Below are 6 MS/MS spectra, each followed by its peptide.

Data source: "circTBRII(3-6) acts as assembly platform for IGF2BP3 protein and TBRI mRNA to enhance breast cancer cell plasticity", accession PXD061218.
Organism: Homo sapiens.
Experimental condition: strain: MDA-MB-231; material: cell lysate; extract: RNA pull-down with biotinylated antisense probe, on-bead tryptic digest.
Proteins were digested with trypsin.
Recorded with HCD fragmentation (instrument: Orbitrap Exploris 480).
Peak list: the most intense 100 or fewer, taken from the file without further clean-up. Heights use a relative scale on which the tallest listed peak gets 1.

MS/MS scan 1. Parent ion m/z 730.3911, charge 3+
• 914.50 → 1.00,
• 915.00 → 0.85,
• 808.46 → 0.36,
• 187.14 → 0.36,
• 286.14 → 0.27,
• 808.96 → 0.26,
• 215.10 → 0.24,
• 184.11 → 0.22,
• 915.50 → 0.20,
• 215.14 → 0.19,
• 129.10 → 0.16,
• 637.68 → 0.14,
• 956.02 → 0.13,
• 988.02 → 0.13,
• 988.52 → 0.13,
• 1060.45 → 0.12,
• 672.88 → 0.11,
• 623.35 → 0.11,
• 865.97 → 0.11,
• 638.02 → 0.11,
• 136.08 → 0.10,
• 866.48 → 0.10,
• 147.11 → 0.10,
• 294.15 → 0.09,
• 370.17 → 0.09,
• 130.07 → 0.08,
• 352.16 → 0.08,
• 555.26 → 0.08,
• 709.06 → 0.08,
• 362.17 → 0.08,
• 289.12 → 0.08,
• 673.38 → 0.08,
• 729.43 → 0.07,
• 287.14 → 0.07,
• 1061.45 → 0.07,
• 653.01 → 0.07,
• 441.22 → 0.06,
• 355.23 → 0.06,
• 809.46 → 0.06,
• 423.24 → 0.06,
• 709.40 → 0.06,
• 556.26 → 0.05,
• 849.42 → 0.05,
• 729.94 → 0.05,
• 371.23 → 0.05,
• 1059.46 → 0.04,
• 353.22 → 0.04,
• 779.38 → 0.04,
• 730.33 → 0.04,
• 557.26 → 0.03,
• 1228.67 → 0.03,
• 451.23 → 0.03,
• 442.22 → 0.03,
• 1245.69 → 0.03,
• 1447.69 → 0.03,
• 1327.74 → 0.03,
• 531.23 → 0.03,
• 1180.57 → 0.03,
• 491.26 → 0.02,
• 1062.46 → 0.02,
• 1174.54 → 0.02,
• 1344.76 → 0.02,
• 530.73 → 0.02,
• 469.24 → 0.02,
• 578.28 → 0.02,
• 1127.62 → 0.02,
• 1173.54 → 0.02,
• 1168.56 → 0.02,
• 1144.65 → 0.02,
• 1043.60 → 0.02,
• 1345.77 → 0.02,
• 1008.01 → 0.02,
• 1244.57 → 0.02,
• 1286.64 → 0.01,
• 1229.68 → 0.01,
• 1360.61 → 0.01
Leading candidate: TIM[+15.9949]PDGTIVTTVTTVQSRPR
Est. probability: 0.90
Cleavages seen: 8 of 19
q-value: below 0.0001
Neutral mass: 2188.151 Da
Order not fixed by the main ion series: T1-I2, G6-I8, V12-R20
Labelled peaks: 187.14 = a2; 215.14 = b2; 362.17 = b3; 371.23 = int(GTIV); 441.22 = b4-H2O; 442.22 = b4-H2O iso1; 623.35 = y11^2; 672.88 = y12^2; 673.38 = y12^2 iso1; 709.06 = parent-CH4SO^3; 709.40 = parent-CH4SO^3 iso1; 808.46 = y15^2; 808.96 = y15^2 iso1; 809.46 = y15^2 iso2; 865.97 = y16^2; 866.48 = y16^2 iso1; 914.50 = y17^2; 915.00 = y17^2 iso1; 915.50 = y17^2 iso2; 956.02 = y18-CH4SO^2; 988.02 = y18^2; 988.52 = y18^2 iso1; 1043.60 = y9; 1127.62 = y10-NH3; 1144.65 = y10; 1228.67 = y11-NH3; 1229.68 = y11-NH3 iso1; 1245.69 = y11; 1327.74 = y12-NH3; 1344.76 = y12; 1345.77 = y12 iso1

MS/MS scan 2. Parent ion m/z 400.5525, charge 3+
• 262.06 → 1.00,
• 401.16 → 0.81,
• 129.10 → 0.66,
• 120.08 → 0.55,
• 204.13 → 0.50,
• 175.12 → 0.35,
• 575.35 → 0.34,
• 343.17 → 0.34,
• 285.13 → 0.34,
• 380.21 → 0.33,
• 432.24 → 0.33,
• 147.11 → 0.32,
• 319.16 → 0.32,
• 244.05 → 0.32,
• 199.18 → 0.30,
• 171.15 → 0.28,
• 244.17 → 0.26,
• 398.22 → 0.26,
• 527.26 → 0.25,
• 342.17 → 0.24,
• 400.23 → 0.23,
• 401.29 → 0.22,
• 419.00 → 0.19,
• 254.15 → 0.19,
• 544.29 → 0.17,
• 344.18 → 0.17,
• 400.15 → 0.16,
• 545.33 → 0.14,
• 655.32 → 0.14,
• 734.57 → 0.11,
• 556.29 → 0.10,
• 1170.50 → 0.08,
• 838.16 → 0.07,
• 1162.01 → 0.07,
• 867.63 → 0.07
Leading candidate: HFLEQLLDGK
Est. probability: 0.99
Cleavages seen: 8 of 9
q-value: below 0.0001
Neutral mass: 1198.636 Da
Order not fixed by the main ion series: H1-F2
Labelled peaks: 120.08 = immonium F; 129.10 = y1-H2O; 147.11 = y1; 204.13 = y2; 285.13 = b2; 319.16 = y3; 380.21 = b3-H2O; 398.22 = b3; 432.24 = y4; 527.26 = b4; 545.33 = y5; 655.32 = b5

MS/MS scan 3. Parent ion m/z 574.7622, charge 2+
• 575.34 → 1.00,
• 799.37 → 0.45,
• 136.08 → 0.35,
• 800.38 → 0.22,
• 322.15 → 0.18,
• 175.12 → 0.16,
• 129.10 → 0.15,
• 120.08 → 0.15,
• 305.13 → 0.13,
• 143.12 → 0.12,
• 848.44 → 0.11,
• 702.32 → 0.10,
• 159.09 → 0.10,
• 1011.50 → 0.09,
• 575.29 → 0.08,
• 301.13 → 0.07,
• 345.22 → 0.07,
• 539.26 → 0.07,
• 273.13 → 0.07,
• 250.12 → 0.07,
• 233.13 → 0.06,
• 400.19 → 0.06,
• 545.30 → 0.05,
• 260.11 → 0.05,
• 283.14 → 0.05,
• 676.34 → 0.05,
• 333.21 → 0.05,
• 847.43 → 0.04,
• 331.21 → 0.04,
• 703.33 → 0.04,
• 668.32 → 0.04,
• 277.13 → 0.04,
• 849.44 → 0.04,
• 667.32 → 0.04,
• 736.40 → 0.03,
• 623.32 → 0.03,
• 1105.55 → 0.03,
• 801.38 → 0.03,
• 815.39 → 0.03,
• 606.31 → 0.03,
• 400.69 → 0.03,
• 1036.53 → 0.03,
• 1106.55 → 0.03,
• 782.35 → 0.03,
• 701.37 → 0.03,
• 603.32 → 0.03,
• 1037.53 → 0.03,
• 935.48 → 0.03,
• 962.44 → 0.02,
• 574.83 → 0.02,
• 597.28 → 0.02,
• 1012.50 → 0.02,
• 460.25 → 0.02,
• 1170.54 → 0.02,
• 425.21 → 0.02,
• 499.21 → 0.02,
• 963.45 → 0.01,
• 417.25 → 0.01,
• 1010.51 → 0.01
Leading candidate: WYPYNYSR
Est. probability: 0.99
Cleavages seen: 6 of 7
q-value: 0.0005
Neutral mass: 1147.510 Da
Order not fixed by the main ion series: Y6-S7
Labelled peaks: 136.08 = immonium Y; 159.09 = immonium W; 175.12 = y1; 322.15 = a2; 400.19 = y6^2; 400.69 = y6^2 iso1; 425.21 = y3; 539.26 = y4; 702.32 = y5; 703.33 = y5 iso1; 782.35 = y6-NH3; 799.37 = y6; 800.38 = y6 iso1; 801.38 = y6 iso2; 962.44 = y7; 963.45 = y7 iso1

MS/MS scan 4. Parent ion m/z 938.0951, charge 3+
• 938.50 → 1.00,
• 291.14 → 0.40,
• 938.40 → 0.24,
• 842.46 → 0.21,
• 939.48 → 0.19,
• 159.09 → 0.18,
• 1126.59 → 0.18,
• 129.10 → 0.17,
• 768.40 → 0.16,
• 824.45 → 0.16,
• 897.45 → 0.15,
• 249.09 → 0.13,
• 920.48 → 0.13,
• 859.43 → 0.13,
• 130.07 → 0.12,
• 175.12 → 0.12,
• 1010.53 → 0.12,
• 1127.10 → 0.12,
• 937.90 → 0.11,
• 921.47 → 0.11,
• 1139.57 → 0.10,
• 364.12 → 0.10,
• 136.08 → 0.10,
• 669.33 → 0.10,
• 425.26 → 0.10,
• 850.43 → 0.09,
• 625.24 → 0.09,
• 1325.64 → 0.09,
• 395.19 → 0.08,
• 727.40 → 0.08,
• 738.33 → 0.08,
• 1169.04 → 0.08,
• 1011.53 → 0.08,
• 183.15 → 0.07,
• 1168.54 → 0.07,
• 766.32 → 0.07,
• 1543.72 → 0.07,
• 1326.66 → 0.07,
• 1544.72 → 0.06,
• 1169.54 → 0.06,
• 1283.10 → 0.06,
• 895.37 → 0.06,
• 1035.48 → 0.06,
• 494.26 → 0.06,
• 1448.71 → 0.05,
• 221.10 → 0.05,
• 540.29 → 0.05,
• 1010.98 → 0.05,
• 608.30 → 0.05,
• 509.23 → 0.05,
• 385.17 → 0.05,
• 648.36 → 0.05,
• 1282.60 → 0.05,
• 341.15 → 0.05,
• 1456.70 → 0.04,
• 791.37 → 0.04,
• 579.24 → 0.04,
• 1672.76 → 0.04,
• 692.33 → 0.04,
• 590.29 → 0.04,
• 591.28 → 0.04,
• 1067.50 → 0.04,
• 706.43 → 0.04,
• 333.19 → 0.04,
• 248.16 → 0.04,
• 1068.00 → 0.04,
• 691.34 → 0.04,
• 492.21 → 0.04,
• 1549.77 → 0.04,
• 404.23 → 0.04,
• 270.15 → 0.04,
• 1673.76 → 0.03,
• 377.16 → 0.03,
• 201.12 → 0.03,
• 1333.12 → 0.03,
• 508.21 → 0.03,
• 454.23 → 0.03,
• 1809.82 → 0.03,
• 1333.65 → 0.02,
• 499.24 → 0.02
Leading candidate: M[+15.9949]TDLSDNPIHESMWELEVEDLHR
Est. probability: 0.90
Cleavages seen: 18 of 22
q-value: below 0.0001
Neutral mass: 2811.263 Da
Order not fixed by the main ion series: S5-D6, N7-I9, L21-H22
Labelled peaks: 159.09 = immonium W; 175.12 = y1; 221.10 = a2; 249.09 = b2; 364.12 = b3; 425.26 = y3; 540.29 = y4; 669.33 = y5; 768.40 = y6; 897.45 = y7; 1010.53 = y8; 1011.53 = y8 iso1; 1067.50 = y17^2; 1068.00 = y17^2 iso1; 1139.57 = y9; 1168.54 = y19^2; 1169.04 = y19^2 iso1; 1169.54 = y19^2 iso2; 1282.60 = y21^2; 1283.10 = y21^2 iso1; 1325.64 = y10; 1326.66 = y10 iso1; 1333.12 = y22^2; 1456.70 = y11; 1543.72 = y12; 1544.72 = y12 iso1; 1672.76 = y13; 1673.76 = y13 iso1; 1809.82 = y14

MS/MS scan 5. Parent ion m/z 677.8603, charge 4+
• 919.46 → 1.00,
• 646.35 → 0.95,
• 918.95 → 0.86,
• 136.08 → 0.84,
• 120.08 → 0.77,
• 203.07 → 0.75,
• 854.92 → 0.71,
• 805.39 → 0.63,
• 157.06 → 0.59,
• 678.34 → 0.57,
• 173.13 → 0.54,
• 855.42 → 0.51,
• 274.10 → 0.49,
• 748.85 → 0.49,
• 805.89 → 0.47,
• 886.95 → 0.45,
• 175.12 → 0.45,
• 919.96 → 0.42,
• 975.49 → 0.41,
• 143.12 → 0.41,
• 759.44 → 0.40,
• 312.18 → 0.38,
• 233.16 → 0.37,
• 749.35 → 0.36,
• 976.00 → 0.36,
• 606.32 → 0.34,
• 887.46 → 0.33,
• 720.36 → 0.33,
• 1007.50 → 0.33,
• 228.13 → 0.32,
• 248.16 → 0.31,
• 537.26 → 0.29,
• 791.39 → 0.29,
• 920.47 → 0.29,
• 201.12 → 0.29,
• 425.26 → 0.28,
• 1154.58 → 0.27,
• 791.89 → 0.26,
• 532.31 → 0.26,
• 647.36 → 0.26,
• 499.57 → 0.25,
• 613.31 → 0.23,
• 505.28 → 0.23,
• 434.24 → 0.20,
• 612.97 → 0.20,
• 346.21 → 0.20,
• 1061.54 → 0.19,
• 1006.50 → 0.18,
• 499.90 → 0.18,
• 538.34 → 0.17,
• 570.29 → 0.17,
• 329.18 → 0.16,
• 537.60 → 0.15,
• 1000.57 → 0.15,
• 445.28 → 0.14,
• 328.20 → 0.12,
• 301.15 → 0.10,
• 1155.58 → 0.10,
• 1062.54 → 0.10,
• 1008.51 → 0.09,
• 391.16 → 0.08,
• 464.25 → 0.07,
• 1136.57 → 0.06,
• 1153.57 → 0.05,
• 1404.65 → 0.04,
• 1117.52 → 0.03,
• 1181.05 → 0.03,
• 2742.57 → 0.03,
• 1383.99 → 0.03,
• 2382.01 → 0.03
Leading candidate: AVVHM[+15.9949]DERREEQIVQLLNSVQAK
Est. probability: 0.90
Cleavages seen: 9 of 22
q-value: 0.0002
Neutral mass: 2707.412 Da
Order not fixed by the main ion series: A1-Q12, Q21-K23
Labelled peaks: 143.12 = a2; 201.12 = y2-NH3; 228.13 = int(VQ); 301.15 = int(NSV); 328.20 = y3-H2O; 329.18 = y3-NH3; 346.21 = y3; 445.28 = y4; 499.57 = b12^3; 499.90 = b12^3 iso1; 532.31 = y5; 537.26 = b13^3; 537.60 = b13^3 iso1; 570.29 = b14^3; 612.97 = b15^3; 613.31 = b15^3 iso1; 646.35 = y6; 647.36 = y6 iso1; 748.85 = b12^2; 749.35 = b12^2 iso1; 805.39 = b13^2; 805.89 = b13^2 iso1; 854.92 = b14^2; 855.42 = b14^2 iso1; 918.95 = b15^2; 919.46 = b15^2 iso1; 919.96 = b15^2 iso2; 975.49 = b16^2; 976.00 = b16^2 iso1; 1000.57 = y9

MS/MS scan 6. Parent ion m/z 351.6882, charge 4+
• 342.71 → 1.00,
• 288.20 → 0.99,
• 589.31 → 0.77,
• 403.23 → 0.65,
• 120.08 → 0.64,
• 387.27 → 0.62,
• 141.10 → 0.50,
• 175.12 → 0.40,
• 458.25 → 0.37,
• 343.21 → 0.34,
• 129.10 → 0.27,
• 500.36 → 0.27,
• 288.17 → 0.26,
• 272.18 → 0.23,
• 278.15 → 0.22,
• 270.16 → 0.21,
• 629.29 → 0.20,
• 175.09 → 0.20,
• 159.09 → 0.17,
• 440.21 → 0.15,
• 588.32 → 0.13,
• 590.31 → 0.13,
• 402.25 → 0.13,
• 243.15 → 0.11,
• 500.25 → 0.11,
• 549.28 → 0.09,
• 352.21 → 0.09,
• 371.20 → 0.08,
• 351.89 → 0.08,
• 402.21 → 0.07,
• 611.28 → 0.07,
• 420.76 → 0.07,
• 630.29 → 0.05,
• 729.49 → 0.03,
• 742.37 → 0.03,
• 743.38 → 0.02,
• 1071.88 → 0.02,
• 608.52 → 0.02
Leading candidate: KWSFLLEEHSK
Est. probability: 0.99
Cleavages seen: 6 of 10
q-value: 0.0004
Neutral mass: 1402.724 Da
Order not fixed by the main ion series: K1-S3, H9-K11
Labelled peaks: 120.08 = immonium F; 129.10 = y1-H2O; 159.09 = immonium W; 371.20 = y3; 402.21 = b3; 500.25 = y4; 549.28 = b4; 611.28 = y5-H2O; 629.29 = y5; 630.29 = y5 iso1; 742.37 = y6; 743.38 = y6 iso1